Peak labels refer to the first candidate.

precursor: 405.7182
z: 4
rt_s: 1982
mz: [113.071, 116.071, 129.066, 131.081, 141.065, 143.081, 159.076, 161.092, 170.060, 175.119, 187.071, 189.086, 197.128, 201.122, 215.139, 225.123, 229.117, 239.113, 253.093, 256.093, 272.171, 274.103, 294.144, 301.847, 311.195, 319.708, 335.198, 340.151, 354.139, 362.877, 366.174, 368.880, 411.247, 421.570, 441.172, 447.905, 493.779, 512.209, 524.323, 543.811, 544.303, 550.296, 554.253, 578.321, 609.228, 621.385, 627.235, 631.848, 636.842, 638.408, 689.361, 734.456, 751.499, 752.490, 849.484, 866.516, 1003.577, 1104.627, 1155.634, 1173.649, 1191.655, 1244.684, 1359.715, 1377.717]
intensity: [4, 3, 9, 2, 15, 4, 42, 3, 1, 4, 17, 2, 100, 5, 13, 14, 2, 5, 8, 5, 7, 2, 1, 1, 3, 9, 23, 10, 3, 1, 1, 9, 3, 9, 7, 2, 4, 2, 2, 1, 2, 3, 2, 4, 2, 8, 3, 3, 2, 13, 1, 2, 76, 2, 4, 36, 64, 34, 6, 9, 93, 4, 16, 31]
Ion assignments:
* 175.12 = y1
* 272.17 = y2
* 638.41 = y5
* 319.71 = y5++
* 751.50 = y6
* 866.52 = y7
* 1003.58 = y8
* 335.20 = y8+++
* 1104.63 = y9
* 368.88 = y9+++
* 1191.66 = y10
* 631.85 = y11++
* 421.57 = y11+++
* 1377.72 = y12
* 689.36 = y12++
* 411.25 = y3-NH3
* 524.32 = y4-NH3
* 621.39 = y5-NH3
* 311.20 = y5-NH3++
* 734.46 = y6-NH3
* 849.48 = y7-NH3
* 493.78 = y8-NH3++
* 543.81 = y9-H2O++
* 544.30 = y9-NH3++
* 1173.65 = y10-H2O
* 1244.68 = y11-H2O
* 1359.72 = y12-H2O
* 225.12 = b2-H2O
* 340.15 = b3-H2O
* 215.14 = a2
* 131.08 = int(AS-CO)
* 141.07 = int(AS-H2O)
* 159.08 = int(AS)
* 161.09 = int(ST-CO)
* 187.07 = int(DA)
* 189.09 = int(ST)
* 201.12 = int(LD-CO)
* 229.12 = int(LD)
* 239.11 = int(TH)
* 253.09 = int(HD)
* 256.09 = int(DAS-H2O)
* 274.10 = int(DAS)
* 354.14 = int(THD)
* 366.17 = int(HDL)
* 441.17 = int(STHD)
What it could be: {"ELDASTHDLPIRPR": "99%"}
Chemical formula: C69H114N22O23
Theoretical neutral mass: 1618.8427 Da
Precursor mass error: +0.6 ppm
Explained intensity: 80%
Bonds covered: 10 of 13
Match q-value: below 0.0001
Protein: Uncharacterized protein (SMACR_08204, A0A8S8ZES2)
Location: 357-370
Order not fixed by the main ion series: E1-L2, P10-R12

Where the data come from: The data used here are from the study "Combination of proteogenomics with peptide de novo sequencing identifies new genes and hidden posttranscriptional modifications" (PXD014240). Sample origin: Sordaria macrospora. Conditions of this sample: strain: R19027 (wild type); genotype: wild type; genome: PRJNA391581; material: mycelium; time: 7 days; medium: BMM liquid medium; method: trypsin digestion, pH 8. The proteins underwent trypsin digestion.